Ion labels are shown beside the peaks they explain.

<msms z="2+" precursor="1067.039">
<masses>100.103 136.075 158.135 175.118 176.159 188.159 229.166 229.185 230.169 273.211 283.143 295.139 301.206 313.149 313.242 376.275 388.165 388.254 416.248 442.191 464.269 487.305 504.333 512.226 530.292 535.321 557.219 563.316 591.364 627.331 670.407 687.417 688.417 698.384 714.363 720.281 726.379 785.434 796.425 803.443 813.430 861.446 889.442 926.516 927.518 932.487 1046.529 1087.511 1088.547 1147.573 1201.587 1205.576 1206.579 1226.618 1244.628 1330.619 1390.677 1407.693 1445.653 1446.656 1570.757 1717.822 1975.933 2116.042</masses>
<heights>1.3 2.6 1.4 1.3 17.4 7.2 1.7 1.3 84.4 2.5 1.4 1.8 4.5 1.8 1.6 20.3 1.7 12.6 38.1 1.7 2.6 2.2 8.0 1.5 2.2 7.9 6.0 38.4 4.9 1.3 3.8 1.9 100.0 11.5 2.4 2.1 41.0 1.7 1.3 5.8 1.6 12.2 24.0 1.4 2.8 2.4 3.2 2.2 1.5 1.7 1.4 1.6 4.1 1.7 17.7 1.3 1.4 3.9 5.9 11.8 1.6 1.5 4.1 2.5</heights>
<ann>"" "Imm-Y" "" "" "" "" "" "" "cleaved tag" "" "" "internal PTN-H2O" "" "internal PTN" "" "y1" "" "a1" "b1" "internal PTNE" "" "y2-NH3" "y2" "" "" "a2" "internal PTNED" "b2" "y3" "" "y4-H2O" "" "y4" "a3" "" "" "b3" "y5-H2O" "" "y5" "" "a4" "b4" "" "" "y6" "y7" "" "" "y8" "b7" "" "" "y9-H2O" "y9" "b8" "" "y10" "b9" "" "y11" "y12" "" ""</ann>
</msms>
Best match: (tmt)-WFYYPTNEDPSQK(tmt)
Confidence in the match: 99%
PTMs: a TMT 6/10/11-plex tag on the N-terminus and a TMT 6/10/11-plex tag on K13
Chemical formula: C95[13C]8H143N19[15N]2O28
Intensity explained: 84%
Bond coverage: 12 of 12
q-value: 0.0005
Residues the ladder does not order: none

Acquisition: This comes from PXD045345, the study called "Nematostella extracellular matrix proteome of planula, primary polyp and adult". This sample is of Nematostella vectensis origin. Recorded for this sample: material: decellularized mesoglea (extracellular matrix). Cleavage enzyme: trypsin. The peptides were measured on Q Exactive.